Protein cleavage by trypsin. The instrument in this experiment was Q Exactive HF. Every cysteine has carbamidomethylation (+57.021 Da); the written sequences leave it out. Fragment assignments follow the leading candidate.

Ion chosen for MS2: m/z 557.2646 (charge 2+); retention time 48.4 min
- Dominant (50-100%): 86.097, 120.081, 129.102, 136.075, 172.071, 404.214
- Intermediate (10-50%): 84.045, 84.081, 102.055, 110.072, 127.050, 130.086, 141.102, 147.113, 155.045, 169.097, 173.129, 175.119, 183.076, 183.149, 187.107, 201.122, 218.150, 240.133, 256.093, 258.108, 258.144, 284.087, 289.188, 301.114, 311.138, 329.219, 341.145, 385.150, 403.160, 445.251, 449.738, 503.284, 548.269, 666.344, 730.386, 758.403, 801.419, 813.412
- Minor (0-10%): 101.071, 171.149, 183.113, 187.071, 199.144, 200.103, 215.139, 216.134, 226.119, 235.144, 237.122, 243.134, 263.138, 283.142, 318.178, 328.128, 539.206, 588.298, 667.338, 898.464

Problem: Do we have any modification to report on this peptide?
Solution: Yes, record deamidation on N7.

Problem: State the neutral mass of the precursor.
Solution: The expression (m/z − 1.00728) × 2 evaluates to 1112.515 Da.

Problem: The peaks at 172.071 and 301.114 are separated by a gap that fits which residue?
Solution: Gap 129.043: glutamate (E), residue mass 129.043.

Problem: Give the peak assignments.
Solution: {"147.113": "y1 +K", "218.150": "y2 +A", "289.188": "y3 +A", "404.214": "y4 +N[Deamidated]", "503.284": "y5 +V", "666.344": "y6 +Y", "813.412": "y7 +F", "172.071": "b2 +GN", "301.114": "b3 +E", "129.102": "y1-18", "130.086": "y1-17", "201.122": "y2-17", "155.045": "b2-17", "284.087": "b3-17", "187.071": "internal-N[Deamidated]A", "235.144": "internal-YV-28", "258.108": "internal-N[Deamidated]AA", "263.138": "internal-YV", "283.142": "internal-FY-28", "311.138": "internal-FY", "84.045": "imm(E-18)", "84.081": "imm(K-17)", "102.055": "imm(E)", "120.081": "imm(F)", "136.075": "imm(Y)", "667.338": "y6 13C"}

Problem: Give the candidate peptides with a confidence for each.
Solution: GNEFYVN[Deamidated]AAK
Probability: 99%
Alternatives: none

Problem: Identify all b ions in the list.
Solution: b2 and b3.

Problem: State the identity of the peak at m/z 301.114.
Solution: That peak, m/z 301.114, is b3: the first 3 residues (GNE), charge 1+.

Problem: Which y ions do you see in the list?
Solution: y1, y2, y3, y4, y5, y6 and y7.